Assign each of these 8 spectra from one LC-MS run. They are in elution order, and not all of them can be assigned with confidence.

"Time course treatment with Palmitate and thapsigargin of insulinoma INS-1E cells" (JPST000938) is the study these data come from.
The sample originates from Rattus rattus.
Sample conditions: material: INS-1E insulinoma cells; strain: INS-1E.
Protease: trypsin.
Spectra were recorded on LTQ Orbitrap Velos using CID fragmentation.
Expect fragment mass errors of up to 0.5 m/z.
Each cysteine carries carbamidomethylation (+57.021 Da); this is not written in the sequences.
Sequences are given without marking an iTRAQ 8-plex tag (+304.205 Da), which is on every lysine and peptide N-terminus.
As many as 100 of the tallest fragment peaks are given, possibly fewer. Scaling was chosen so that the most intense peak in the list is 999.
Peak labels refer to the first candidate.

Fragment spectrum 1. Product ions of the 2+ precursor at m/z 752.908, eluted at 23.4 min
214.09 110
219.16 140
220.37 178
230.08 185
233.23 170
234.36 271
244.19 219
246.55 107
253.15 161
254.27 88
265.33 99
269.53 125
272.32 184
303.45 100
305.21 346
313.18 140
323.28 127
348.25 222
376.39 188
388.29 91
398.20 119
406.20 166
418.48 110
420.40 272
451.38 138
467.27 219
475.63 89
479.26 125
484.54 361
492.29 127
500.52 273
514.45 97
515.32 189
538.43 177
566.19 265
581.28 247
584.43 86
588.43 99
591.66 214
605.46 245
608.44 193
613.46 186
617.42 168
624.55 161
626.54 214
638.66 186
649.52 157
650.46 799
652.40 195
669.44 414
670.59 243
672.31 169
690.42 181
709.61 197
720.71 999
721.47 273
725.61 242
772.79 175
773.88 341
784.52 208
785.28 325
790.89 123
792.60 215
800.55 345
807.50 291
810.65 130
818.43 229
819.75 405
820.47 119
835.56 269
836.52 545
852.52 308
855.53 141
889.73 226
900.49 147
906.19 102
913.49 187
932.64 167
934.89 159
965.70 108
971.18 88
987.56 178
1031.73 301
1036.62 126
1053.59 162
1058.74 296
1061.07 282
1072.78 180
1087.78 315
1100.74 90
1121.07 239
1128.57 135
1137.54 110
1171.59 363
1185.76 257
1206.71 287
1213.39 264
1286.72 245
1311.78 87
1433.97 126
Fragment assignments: none made
Candidates: no reliable match

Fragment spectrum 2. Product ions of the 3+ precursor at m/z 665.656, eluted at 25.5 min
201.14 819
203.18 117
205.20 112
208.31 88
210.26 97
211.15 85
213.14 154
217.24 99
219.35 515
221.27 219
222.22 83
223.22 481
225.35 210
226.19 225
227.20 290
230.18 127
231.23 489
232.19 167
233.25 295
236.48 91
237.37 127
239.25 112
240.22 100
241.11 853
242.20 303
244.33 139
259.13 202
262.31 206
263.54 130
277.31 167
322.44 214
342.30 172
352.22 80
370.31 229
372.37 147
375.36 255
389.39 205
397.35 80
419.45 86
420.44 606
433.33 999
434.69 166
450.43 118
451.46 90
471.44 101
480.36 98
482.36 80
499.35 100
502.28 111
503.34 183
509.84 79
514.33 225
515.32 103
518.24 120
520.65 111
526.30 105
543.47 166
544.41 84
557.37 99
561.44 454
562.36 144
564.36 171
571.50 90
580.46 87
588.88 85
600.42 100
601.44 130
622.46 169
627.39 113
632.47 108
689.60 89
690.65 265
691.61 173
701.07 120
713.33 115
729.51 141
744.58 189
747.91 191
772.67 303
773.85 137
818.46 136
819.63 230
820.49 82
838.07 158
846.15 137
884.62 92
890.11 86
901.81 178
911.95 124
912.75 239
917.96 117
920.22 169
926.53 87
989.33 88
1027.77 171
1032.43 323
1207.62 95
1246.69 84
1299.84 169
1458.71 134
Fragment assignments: none made
Candidates: no confident match

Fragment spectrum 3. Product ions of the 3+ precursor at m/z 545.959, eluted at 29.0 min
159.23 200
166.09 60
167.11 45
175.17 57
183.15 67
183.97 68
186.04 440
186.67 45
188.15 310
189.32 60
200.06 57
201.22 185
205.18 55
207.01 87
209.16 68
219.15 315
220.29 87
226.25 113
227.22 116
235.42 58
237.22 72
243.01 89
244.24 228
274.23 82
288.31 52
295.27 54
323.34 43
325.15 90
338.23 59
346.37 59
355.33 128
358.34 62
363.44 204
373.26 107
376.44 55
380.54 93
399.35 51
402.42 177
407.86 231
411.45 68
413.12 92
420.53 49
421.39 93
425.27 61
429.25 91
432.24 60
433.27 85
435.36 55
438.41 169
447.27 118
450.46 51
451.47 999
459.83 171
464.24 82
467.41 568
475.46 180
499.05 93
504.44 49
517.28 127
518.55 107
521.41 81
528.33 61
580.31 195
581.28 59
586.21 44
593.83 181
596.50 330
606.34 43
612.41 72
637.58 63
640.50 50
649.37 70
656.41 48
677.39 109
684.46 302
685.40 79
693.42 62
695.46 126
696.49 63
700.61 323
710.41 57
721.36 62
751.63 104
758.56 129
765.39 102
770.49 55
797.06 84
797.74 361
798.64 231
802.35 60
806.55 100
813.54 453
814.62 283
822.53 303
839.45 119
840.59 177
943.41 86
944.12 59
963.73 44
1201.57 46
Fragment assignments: none made
Candidates: no peptide assigned

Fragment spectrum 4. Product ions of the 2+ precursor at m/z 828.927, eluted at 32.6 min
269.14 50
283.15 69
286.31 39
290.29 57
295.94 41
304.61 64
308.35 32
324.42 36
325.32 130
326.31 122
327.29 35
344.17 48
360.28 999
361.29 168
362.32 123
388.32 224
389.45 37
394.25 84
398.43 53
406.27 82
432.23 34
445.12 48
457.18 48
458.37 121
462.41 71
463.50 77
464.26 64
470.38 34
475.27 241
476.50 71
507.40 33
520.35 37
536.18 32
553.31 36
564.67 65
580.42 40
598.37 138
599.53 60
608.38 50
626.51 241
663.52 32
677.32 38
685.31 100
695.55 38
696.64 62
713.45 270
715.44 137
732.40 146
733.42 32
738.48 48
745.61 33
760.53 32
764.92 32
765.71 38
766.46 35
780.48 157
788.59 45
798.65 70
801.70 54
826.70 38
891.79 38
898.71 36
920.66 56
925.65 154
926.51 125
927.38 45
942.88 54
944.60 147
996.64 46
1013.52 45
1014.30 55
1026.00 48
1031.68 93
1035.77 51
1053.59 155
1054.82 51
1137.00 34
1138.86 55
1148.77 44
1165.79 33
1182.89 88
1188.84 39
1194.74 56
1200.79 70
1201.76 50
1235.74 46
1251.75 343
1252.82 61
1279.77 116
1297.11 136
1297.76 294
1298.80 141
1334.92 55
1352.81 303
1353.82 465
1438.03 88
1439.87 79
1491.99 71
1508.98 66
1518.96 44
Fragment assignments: none made
Candidates: no peptide assigned

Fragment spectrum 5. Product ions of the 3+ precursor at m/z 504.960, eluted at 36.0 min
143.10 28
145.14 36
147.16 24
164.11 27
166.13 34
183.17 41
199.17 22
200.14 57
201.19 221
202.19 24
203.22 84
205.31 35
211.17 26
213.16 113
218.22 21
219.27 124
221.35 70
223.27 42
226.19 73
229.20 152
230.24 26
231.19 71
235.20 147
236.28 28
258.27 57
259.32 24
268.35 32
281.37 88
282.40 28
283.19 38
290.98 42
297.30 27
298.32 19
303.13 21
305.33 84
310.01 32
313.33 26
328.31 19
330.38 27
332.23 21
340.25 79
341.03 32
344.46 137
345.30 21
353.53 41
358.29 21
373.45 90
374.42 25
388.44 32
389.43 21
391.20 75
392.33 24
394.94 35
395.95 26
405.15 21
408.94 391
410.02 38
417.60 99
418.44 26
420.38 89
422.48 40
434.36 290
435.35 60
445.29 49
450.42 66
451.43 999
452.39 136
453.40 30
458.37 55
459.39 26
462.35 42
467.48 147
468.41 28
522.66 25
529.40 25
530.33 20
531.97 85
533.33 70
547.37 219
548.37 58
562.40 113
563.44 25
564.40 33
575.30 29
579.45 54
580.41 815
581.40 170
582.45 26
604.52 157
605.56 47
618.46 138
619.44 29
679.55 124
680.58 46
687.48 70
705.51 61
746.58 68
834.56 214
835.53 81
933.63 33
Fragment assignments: 344.46 -> b4-H2O^2+, 408.94 -> b5-H2O^2+, 420.38 -> b1, 434.36 -> y1-NH3, 435.35 -> y1-NH3 M+1, 451.43 -> y1, 452.39 -> y1 M+1, 467.48 -> b6^2+, 531.97 -> b7^2+, 533.33 -> b2, 547.37 -> y7^2+, 562.40 -> y2-H2O, 580.41 -> y2, 581.40 -> y2 M+1, 604.52 -> b3, 605.56 -> b3 M+1, 679.55 -> y3, 680.58 -> y3 M+1, 705.51 -> b4, 834.56 -> b5, 835.53 -> b5 M+1, 933.63 -> b6
Candidates:
1. DLATEVEK | 0.90
Elemental formula: C52[13C]14H113N15[15N]2O22 | Calculated mass: 1511.8656 Da | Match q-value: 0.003

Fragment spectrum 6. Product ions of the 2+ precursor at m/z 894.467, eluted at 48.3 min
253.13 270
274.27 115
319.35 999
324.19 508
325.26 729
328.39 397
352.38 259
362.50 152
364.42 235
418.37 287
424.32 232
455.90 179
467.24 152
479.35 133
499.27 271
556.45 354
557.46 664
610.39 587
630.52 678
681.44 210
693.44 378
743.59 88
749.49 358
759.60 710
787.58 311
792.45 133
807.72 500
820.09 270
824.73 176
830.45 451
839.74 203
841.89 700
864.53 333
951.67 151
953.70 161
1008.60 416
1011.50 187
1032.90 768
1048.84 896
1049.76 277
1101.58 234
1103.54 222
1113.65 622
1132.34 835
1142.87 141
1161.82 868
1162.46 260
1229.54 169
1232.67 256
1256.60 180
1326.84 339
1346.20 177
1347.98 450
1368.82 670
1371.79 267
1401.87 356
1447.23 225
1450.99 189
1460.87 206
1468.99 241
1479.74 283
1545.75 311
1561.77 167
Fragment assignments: none made
Candidates: no peptide assigned

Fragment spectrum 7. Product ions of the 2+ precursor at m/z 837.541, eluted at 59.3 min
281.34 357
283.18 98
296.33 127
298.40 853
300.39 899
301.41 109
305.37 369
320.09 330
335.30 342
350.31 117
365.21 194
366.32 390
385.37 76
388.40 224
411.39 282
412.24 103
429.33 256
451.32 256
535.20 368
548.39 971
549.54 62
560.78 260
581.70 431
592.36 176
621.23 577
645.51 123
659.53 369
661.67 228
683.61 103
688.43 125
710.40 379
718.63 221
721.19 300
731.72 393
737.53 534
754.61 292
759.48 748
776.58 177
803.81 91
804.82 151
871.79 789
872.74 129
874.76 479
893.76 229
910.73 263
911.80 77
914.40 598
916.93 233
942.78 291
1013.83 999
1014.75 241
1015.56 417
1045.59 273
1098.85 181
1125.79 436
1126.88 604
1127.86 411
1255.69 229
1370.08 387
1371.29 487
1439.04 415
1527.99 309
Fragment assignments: none made
Candidates: not identified

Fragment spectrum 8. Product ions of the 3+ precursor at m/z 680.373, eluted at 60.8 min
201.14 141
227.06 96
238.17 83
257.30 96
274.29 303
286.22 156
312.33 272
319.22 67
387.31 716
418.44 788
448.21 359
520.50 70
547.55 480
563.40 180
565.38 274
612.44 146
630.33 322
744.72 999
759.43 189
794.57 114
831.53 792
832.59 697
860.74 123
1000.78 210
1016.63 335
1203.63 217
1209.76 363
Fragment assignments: none made
Candidates: no reliable match